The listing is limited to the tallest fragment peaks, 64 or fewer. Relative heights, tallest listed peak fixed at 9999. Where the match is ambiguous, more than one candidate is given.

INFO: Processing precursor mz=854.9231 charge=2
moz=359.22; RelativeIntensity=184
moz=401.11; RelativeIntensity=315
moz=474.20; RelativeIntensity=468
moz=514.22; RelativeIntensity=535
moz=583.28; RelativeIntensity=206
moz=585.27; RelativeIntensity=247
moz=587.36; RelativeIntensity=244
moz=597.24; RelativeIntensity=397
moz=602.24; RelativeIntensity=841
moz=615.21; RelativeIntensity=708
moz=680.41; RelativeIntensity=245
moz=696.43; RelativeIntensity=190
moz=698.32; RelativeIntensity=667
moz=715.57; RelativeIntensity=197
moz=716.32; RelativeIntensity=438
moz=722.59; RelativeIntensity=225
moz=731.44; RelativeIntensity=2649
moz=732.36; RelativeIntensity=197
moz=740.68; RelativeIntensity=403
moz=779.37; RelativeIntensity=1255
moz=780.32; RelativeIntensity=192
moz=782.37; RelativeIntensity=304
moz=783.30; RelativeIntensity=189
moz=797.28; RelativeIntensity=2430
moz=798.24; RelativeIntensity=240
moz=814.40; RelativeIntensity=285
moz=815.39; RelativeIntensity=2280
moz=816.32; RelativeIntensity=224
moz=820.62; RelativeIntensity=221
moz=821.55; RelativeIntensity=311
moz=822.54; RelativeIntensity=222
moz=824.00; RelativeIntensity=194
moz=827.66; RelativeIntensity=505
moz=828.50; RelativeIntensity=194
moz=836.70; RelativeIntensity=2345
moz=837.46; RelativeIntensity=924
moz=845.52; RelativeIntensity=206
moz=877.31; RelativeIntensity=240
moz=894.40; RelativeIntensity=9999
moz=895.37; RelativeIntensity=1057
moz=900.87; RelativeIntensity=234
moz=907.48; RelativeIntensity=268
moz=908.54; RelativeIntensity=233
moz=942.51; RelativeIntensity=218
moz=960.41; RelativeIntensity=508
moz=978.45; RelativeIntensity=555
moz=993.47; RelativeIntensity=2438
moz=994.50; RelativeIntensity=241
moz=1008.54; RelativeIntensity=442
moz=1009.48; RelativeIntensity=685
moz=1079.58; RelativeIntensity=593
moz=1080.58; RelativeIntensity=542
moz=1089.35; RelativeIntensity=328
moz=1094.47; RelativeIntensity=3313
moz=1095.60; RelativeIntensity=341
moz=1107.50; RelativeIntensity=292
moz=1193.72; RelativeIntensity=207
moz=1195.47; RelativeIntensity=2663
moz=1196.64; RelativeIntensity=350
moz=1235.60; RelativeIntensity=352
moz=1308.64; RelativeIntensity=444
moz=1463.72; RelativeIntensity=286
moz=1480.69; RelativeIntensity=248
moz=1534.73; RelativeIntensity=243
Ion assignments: y3 359.22; b4 401.11; y4 474.20; b5 514.22; y5-NH3 585.27; a6 587.36; b6-H2O 597.24; y5 602.24; b6 615.21; b7-H2O 698.32; b7 716.32; y6 731.44; y6 iso1 732.36; b8-H2O or y14++ 797.28; b8 815.39; b8 iso1 816.32; y7-NH3 877.31; y7 894.40; y7 iso1 895.37; b9-H2O 960.41; b9 978.45; y8 993.47; y8 iso1 994.50; a10 1079.58; y9 1094.47; y9 iso1 1095.60; b10 1107.50; y10 1195.47; y10 iso1 1196.64; b11 1235.60; y11 1308.64; y13 1480.69; b14 1534.73
Peptide call: DIGDLTTVYEQDLAR (near certain, 99%)
Modified residues: none | Elemental formula: C73H117N19O28 | Theoretical neutral mass: 1707.8315 Da | Explained intensity: 75% | Bonds covered: 11 of 14 | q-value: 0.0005 | Order not fixed by the main ion series: D1-I2, G3-D4, L13-A14

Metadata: Proteolysis: trypsin. Fragment spectra were generated by CID and measured on LTQ Orbitrap Velos. Fragments were measured at unit resolution, so match them within 0.5 m/z.